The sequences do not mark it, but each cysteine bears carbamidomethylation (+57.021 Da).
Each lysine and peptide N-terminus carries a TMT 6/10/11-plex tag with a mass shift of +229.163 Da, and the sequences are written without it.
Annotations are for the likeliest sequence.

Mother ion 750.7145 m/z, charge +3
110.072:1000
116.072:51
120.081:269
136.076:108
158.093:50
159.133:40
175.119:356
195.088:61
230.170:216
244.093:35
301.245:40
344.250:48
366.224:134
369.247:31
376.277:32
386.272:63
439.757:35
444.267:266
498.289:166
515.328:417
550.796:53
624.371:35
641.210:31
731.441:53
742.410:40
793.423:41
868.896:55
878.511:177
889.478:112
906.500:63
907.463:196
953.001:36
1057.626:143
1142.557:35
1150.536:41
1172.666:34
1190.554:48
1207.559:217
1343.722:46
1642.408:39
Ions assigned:
- 175.119: y(1)+
- 515.328: y(4)+
- 793.423: y(6)+
- 907.463: y(7)+
- 1150.536: y(9)+
- 1207.559: y(10)+
- 386.272: b(1)+
- 906.500: b(5)+
- 550.796: b(7)++
- 158.093: y(1)-NH3+
- 1190.554: y(10)-NH3+
- 498.289: b(2)-NH3+
- 742.410: b(4)-NH3+
- 889.478: b(5)-NH3+
- 878.511: a(5)+
- 195.088: internal HG
- 244.093: internal QD
- 110.072: imm(H)
- 120.081: imm(F)
- 136.076: imm(Y)
- 230.170: whole tag
Interpretation: REPFFHGQDNYDQLVR 99%
PTMs: only the fixed ones
Error: +1.6 ppm
Backbone bonds with an ion: 8 of 15
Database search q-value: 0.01
Protein match: Casein kinase II subunit alpha' (CSNK2A2, P19784)
Residues: 230-245
Organism: Homo sapiens
Neutral mass: 2249.122 Da
Residues whose order the peaks leave open: E2-F5, Q8-D9, Y11-D12, Q13-V15

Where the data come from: The sample derives from Homo sapiens. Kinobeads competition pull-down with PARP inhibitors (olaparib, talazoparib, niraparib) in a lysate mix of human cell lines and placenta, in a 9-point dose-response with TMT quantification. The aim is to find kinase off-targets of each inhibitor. Protein digestion was performed with trypsin.